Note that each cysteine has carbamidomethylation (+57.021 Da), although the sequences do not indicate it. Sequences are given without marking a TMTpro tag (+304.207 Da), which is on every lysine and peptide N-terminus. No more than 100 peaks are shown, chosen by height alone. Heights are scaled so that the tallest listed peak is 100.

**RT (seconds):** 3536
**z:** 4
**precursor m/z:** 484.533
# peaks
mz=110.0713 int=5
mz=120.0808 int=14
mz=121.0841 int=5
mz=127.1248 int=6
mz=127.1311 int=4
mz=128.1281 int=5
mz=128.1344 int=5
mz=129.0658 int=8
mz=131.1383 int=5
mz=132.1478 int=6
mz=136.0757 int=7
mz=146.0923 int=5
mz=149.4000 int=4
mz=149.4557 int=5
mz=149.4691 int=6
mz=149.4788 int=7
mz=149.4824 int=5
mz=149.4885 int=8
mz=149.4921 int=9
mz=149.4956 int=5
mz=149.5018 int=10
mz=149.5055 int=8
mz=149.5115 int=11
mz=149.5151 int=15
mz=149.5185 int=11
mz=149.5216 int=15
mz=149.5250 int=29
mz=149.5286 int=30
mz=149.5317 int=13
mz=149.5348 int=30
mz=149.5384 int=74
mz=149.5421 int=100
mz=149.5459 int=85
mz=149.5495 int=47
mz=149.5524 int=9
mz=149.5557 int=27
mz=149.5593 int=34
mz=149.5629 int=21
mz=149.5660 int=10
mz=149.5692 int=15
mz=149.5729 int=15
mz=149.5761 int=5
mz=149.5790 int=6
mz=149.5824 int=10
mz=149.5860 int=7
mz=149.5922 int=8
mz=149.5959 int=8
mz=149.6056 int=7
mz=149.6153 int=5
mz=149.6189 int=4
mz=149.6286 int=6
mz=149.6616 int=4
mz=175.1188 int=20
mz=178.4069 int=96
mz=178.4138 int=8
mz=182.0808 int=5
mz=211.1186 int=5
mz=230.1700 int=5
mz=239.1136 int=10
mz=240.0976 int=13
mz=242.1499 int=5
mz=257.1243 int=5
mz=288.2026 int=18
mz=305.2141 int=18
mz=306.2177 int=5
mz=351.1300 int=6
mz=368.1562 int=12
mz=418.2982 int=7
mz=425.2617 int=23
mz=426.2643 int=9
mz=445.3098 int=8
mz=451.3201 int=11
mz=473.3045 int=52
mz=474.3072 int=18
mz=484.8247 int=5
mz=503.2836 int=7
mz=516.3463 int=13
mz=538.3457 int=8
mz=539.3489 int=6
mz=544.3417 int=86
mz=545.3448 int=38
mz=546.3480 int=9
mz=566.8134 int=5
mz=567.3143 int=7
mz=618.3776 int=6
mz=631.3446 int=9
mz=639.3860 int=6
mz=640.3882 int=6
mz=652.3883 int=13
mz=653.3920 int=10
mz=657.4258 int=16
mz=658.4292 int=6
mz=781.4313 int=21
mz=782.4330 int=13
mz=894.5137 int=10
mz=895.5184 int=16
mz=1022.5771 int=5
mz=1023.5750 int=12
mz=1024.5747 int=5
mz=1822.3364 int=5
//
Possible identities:
- PAALQQQLENIHLR | 0.99
Molecular formula: C79[13C]7H144N24[15N]2O24
Bonds covered: 11 of 13
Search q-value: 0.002
Source protein: COMM domain-containing protein 10 (COMMD10, Q9Y6G5)
Species: Homo sapiens
Order taken from the database: P1-A2
Fragment ions:
y1+ +R 175.1188
y2+ +L 288.2026
y3+ +H 425.2617
y4+ +I 538.3457
y5+ +N 652.3883
y6+ +E 781.4313
y7+ +L 894.5137
y8+ +Q 1022.5771
b2+ +PA 473.3045
b3+ +A 544.3417
b4+ +L 657.4258
y9-H2O++ 566.8134
a2+ 445.3098
a3+ 516.3463
Imm-H 110.0713
intact tag 305.2141
reporter ion 127.1248
reporter ion 127.1311
reporter ion 128.1281
reporter ion 128.1344
reporter ion 131.1383
reporter ion 132.1478
intact tag iso1 306.2177
y3+ iso1 426.2643
b2+ iso1 474.3072
y4+ iso1 539.3489
b3+ iso1 545.3448
b3+ iso2 546.3480
y5+ iso1 653.3920
b4+ iso1 658.4292
y6+ iso1 782.4330

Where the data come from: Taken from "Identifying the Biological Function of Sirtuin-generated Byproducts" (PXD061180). The sample under study is from Homo sapiens. The protease here was trypsin. Mass spectrometer: Orbitrap Fusion Lumos. Fragmentation method: HCD.